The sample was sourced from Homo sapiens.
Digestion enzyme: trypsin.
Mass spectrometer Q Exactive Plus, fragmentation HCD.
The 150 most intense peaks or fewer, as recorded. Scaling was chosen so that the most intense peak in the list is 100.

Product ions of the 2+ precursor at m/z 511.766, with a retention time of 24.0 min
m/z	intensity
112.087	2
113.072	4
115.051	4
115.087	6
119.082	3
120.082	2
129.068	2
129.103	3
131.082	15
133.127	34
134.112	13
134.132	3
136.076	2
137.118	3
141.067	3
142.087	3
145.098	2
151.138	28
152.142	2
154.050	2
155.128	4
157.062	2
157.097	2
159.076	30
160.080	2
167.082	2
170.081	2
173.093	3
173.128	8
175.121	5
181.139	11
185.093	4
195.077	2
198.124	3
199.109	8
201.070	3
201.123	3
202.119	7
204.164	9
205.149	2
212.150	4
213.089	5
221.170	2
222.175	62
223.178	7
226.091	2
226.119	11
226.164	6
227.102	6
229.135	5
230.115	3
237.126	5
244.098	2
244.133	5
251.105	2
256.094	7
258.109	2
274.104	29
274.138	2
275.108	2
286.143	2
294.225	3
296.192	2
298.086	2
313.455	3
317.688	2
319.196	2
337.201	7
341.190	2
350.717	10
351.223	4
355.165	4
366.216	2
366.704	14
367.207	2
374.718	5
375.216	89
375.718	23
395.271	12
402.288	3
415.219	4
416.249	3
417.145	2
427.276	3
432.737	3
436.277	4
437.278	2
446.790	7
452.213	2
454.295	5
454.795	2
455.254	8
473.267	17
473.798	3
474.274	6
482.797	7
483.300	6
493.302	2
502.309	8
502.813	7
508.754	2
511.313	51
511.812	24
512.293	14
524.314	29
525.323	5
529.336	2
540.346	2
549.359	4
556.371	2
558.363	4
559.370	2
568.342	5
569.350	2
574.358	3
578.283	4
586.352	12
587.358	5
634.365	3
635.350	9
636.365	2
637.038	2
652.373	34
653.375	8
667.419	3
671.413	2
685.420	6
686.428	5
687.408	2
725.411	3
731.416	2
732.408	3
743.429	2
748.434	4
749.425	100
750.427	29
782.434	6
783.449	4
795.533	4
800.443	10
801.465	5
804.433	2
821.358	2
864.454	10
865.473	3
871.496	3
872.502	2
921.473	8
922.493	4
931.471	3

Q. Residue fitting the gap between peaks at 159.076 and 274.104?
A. Observed 115.028, residue mass 115.027, matched to aspartate (D).

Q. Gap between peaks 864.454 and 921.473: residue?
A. The two peaks differ by 57.019; this matches glycine (G), residue mass 57.021.

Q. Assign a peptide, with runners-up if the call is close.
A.
1. TGDPQETLR[Label:13C(6)] - 99%

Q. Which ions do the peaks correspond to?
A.
mz,ion
749.43,y6
375.22,y6²⁺
652.37,y5
159.08,b2
750.43,y6+i
274.10,b3
524.31,y4
375.72,y6²⁺+i
131.08,a2
366.70,y6-NH3²⁺
395.27,y3
181.14,y1
226.12,PQ internal
864.45,y7
635.35,y5-NH3
921.47,y8
653.38,y5+i
256.09,b3-H2O
213.09,DP internal
185.09,DP-CO internal
198.12,PQ-CO internal
230.12,QE-CO internal
141.07,b2-H2O
634.37,y5-H2O
294.23,y2
367.21,y6-NH3²⁺+i
275.11,b3+i
258.11,QE internal
731.42,y6-H2O
317.69,y5-H2O²⁺
160.08,b2+i

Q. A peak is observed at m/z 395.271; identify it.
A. You are looking at y3 at m/z 395.271, which corresponds to the last 3 residues (TLR), charge 1+.

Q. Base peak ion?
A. The ion at m/z 749.425 is y6, corresponding to the last 6 residues (PQETLR), charge 1+.

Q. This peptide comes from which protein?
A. Nuclear mitotic apparatus protein 1 (NUMA1, Q14980), residues 1958 to 1966.

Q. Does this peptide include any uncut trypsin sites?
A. No missed sites.